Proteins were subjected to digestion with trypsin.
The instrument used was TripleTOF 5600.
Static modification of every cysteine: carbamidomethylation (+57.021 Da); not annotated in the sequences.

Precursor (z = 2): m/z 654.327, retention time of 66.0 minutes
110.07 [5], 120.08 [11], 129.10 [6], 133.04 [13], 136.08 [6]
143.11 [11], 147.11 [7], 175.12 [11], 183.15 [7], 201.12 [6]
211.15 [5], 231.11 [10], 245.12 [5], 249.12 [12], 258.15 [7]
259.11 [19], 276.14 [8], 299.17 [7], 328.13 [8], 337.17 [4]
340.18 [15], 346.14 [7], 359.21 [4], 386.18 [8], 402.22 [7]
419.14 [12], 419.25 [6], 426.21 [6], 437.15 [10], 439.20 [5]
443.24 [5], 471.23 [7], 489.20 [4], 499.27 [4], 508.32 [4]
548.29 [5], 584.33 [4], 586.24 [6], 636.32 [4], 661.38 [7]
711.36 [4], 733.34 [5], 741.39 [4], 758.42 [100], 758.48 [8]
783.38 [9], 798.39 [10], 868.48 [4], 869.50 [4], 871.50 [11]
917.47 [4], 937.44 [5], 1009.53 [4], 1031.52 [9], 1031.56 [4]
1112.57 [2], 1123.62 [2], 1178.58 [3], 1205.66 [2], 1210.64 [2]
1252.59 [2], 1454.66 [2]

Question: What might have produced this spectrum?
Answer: {"EFCIPLEMLR": 0.99}

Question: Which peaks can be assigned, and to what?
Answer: 175.12 -> y1; 419.25 -> y3; 548.29 -> y4; 661.38 -> y5; 758.42 -> y6; 871.50 -> y7; 1031.52 -> y8; 437.15 -> b3; 402.22 -> y3-NH3; 741.39 -> y6-NH3; 259.11 -> b2-H2O; 419.14 -> b3-H2O; 249.12 -> a2; 183.15 -> internal IP-CO; 211.15 -> internal IP; 120.08 -> immonium F; 133.04 -> immonium C(cam)

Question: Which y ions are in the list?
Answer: y1, y3, y4, y5, y6, y7 and y8.